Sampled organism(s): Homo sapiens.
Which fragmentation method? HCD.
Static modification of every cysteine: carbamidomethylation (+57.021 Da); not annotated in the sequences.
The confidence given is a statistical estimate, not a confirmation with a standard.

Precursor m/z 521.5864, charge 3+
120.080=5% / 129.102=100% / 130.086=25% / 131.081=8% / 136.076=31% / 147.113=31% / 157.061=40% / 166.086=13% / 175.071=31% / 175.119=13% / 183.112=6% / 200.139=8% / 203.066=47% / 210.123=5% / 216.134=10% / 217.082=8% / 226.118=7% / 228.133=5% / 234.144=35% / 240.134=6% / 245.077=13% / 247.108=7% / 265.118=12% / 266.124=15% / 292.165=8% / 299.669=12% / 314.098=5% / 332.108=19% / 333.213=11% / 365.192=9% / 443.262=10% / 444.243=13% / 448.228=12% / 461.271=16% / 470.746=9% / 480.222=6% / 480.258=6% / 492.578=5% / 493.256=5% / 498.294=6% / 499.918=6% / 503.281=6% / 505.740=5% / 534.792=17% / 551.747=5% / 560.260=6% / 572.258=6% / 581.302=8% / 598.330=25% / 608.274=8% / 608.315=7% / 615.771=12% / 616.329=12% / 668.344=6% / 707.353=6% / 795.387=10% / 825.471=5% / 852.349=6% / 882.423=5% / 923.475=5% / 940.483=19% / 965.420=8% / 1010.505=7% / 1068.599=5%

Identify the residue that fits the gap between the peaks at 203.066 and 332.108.
Between the peaks lies a gap of 129.042, matching glutamate (E), for which the residue mass is 129.043.

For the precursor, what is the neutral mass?
From (m/z − 1.00728) × 3 we get 1561.737 Da.

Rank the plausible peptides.
SDEYKDNLHQVSK
Posterior probability: 0.99

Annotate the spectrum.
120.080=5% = n/a / 129.102=100% = y1-H2O / 130.086=25% = y1-NH3 / 131.081=8% = n/a / 136.076=31% = imm. Y / 147.113=31% = y1 / 157.061=40% = n/a / 166.086=13% = n/a / 175.071=31% = a2 / 175.119=13% = n/a / 183.112=6% = n/a / 200.139=8% = int NL-CO / 203.066=47% = b2 / 210.123=5% = n/a / 216.134=10% = y2-H2O / 217.082=8% = int DE-CO / 226.118=7% = n/a / 228.133=5% = int NL / 234.144=35% = y2 / 240.134=6% = n/a / 245.077=13% = int DE / 247.108=7% = n/a / 265.118=12% = n/a / 266.124=15% = int HQ / 292.165=8% = int YK / 299.669=12% = y5++ / 314.098=5% = b3-H2O / 332.108=19% = b3 / 333.213=11% = y3 / 365.192=9% = int NLH / 443.262=10% = y4-H2O / 444.243=13% = y4-NH3 / 448.228=12% = n/a / 461.271=16% = y4 / 470.746=9% = y8++ / 480.222=6% = int DNLH / 480.258=6% = n/a / 492.578=5% = y12+++ / 493.256=5% = n/a / 498.294=6% = n/a / 499.918=6% = n/a / 503.281=6% = n/a / 505.740=5% = n/a / 534.792=17% = y9++ / 551.747=5% = b9++ / 560.260=6% = n/a / 572.258=6% = n/a / 581.302=8% = y5-NH3 / 598.330=25% = y5 / 608.274=8% = n/a / 608.315=7% = n/a / 615.771=12% = b10++ / 616.329=12% = y10++ / 668.344=6% = n/a / 707.353=6% = n/a / 795.387=10% = n/a / 825.471=5% = n/a / 852.349=6% = n/a / 882.423=5% = n/a / 923.475=5% = n/a / 940.483=19% = y8 / 965.420=8% = b8 / 1010.505=7% = n/a / 1068.599=5% = n/a